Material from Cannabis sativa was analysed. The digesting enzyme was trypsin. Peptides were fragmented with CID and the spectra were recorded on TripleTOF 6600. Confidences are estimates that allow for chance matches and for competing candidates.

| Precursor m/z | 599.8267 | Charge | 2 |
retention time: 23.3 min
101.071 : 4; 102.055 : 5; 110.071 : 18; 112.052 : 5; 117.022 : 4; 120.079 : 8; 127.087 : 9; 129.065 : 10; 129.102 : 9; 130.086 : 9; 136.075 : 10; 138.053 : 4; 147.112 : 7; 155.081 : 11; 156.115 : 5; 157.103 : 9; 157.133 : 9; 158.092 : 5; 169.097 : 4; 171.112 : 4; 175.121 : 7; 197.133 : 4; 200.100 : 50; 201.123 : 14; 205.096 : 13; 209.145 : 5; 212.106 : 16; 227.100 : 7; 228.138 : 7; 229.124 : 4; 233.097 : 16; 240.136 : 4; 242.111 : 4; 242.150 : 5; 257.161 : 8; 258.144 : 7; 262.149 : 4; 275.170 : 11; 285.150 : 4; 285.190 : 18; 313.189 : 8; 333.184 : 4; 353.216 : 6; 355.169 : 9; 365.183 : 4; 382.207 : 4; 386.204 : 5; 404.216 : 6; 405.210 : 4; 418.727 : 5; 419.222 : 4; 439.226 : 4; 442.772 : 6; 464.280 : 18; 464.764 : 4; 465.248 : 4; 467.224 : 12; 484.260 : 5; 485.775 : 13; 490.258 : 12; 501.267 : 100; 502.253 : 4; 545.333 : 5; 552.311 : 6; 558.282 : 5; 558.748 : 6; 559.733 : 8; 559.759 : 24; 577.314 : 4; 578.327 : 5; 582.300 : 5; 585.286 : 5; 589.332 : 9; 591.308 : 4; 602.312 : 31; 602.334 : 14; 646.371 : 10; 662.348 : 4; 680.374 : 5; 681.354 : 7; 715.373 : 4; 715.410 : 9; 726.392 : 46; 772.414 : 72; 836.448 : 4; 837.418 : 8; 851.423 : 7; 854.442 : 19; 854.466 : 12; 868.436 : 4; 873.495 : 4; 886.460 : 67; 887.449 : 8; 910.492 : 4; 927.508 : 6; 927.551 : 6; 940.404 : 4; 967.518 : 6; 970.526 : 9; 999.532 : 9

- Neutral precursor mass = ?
  1197.639 Da, i.e. (m/z − 1.00728) × 2.

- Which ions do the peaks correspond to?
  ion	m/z
y1	147.112
y2	275.170
y3	404.216
y4	501.267
y5	602.312
y6	715.410
y7	772.414
y8	886.460
y9	999.532
b2	129.065
b3	200.100
b4	313.189
b6	484.260
y1-H2O	129.102
y1-NH3	130.086
y2-H2O	257.161
y2-NH3	258.144
y3-H2O	386.204
y5-NH3	585.286
y8-H2O	868.436
b6-NH3	467.224
b8-H2O	680.374
b8-NH3	681.354
a2	101.071
a4	285.190
precursor-NH3²⁺	591.308
GL internal	171.112
PE internal	227.100
GAL internal	242.150
immonium E	102.055

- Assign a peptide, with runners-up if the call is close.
  AGALNGLTPEQK 99%

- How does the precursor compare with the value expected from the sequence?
  The expected m/z is 599.8250, making the error +2.9 ppm.

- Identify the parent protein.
  FAS1 domain-containing protein (A0A803PWM8), residues 399 to 410 (shared; other genes: 1).

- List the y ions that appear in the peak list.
  y1, y2, y3, y4, y5, y6, y7, y8 and y9.